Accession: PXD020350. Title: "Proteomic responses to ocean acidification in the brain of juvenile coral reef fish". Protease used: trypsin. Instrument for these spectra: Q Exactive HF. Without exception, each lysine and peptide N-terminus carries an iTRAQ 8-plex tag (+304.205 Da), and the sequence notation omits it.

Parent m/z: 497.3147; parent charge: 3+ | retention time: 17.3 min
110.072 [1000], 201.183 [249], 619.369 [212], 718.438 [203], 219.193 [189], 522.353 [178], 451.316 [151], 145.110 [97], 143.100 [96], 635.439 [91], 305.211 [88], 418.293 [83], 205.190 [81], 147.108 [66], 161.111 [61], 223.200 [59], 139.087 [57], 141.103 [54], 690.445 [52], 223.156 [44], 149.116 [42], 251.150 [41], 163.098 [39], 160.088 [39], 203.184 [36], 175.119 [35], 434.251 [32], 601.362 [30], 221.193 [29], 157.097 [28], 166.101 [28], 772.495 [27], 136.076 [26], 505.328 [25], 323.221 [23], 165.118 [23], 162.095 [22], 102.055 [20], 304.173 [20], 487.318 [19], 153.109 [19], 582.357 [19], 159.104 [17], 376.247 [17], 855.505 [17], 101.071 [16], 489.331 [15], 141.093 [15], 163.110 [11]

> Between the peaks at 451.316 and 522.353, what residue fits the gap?
The residue mass of alanine (A) is 71.037, which matches the gap of 71.037.

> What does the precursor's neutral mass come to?
M = (m/z − 1.00728) × 3 = 1488.922 Da.

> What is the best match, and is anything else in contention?
LSNVHLAK
Conf.: 99%

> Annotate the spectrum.
110.072 is immonium H | 619.369 is b3 | 718.438 is b4 | 522.353 is y2 | 451.316 is y1 | 635.439 is y3 | 305.211 is whole tag | 418.293 is b1 | 690.445 is a4 | 223.156 is int(HL-CO) | 251.150 is int(HL) | 601.362 is b3-H2O | 772.495 is y4 | 505.328 is b2 | 487.318 is b2-H2O | 855.505 is b5

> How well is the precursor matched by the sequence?
Calculated m/z: 497.3152; error: -1.0 ppm.

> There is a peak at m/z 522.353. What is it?
The peak at m/z 522.353 belongs to y2, i.e. the last 2 residues (AK), charge 1+.